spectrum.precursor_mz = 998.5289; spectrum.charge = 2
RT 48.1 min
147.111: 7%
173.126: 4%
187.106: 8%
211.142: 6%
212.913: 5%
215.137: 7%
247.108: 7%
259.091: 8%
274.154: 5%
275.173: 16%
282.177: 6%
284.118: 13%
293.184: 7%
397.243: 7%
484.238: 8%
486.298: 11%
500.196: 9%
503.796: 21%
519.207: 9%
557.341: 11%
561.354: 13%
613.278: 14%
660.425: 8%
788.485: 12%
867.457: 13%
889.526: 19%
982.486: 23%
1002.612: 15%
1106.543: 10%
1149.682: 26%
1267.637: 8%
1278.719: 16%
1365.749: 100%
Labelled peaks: y(1) +K (147.111) | y(5) (561.354) | y(6) +V (660.425) | y(7) +Q (788.485) | y(8) +T (889.526) | y(9) +L (1002.612) | y(10) +F (1149.682) | y(11) +E (1278.719) | y(12) +S (1365.749) | b(3)-H2O (284.118) | b(5)-H2O (500.196) | b(6)-H2O (613.278) | internal LT (215.137) | internal EE (259.091)
Candidate: ATEESISEFLTQVTTLVK
P(correct): 99%
Other candidates: none
Molecular formula: C88H146N20O32; Theoretical neutral mass: 1995.0412 Da; Precursor mass error: +1.0 ppm; Matched intensity: 59%; Cleavages seen: 9 of 17; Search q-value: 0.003; Observed mass: 1995.043 Da; Termini: one end was not made by the enzyme; Order not fixed by the main ion series: A1-I6, T14-V17

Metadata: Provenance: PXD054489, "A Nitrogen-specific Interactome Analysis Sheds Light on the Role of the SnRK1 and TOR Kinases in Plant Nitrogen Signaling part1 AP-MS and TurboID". The sample was prepared from Arabidopsis thaliana. Experimental condition: strain: PSB-D cell culture; material: cell suspension culture cells. Proteins were cut into peptides with trypsin. Mass spectrometer used: Q Exactive.